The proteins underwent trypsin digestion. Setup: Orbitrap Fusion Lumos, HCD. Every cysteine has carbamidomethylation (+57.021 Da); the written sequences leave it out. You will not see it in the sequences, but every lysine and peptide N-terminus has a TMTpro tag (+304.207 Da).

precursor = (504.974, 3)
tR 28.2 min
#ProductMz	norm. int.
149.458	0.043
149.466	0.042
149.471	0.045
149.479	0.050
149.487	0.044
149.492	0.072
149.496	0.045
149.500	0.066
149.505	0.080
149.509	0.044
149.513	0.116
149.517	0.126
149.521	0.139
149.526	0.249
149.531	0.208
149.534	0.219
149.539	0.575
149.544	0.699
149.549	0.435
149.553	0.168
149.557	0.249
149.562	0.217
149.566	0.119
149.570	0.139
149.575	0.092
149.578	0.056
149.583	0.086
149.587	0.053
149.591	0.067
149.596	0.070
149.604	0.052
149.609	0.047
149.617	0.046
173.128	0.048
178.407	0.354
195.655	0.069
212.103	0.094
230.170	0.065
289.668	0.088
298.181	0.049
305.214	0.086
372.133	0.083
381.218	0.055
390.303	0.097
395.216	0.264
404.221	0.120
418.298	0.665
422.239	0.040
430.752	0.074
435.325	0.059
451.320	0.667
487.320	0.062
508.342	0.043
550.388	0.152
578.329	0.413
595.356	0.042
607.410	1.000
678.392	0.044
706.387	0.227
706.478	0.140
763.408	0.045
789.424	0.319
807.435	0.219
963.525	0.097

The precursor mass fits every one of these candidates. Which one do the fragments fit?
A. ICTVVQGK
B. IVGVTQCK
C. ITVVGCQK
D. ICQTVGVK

D, ICQTVGVK. The number of matched b and y ions is 4 for A, 2 for B, 2 for C and 9 for D.

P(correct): 99%
Fragment annotation: whole tag (305.214), a1+ (390.303), b1+ (418.298), y1+ (451.320), y2+ (550.388), b2+ (578.329), y3+ (607.410), a3+ (678.392), b3+ (706.387), y4+ (706.478), b4-H2O+ (789.424), b4+ (807.435), b6+ (963.525)